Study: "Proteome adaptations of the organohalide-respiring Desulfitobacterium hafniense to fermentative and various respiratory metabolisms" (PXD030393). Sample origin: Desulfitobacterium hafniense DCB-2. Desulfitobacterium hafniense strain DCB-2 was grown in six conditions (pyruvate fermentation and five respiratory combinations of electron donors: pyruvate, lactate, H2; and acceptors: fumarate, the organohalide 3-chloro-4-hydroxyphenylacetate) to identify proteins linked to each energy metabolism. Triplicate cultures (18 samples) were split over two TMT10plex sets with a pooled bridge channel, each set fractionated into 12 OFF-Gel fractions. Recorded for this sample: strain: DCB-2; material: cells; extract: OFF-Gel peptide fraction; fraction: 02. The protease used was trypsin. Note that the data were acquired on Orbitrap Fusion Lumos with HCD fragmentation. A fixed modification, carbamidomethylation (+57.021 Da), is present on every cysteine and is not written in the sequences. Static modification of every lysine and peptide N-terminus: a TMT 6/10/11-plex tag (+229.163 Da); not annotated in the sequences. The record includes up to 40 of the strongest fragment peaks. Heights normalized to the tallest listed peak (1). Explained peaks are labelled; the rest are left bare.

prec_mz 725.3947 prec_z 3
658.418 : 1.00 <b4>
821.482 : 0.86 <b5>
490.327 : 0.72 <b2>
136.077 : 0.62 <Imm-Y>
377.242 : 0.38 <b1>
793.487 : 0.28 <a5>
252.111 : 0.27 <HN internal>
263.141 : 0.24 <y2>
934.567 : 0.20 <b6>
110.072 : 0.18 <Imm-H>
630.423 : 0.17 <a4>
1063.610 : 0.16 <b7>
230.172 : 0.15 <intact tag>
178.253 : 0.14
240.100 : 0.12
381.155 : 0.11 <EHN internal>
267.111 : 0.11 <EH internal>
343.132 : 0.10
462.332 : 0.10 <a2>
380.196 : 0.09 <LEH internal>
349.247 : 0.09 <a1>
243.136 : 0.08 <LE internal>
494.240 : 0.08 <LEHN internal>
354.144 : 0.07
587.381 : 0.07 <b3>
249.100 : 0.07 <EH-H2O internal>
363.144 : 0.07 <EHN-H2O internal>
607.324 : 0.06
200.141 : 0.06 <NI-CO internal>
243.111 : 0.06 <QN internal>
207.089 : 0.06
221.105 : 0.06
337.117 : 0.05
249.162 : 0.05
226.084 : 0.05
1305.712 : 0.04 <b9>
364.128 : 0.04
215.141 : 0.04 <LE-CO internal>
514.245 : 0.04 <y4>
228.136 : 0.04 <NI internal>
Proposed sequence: FLPAYLEQNILEHNPF (prob. 0.99)
Error: +9.7 ppm; Backbone bonds with an ion: 10 of 15; Source protein: Pyruvate, phosphate dikinase (Dhaf_4251, B8FUI7); Residues: 791-806; Species: Desulfitobacterium hafniense; Cleavage: one end was not made by the enzyme; Stretches of unproven order: Q8-N9, I10-E12, H13-N14, P15-F16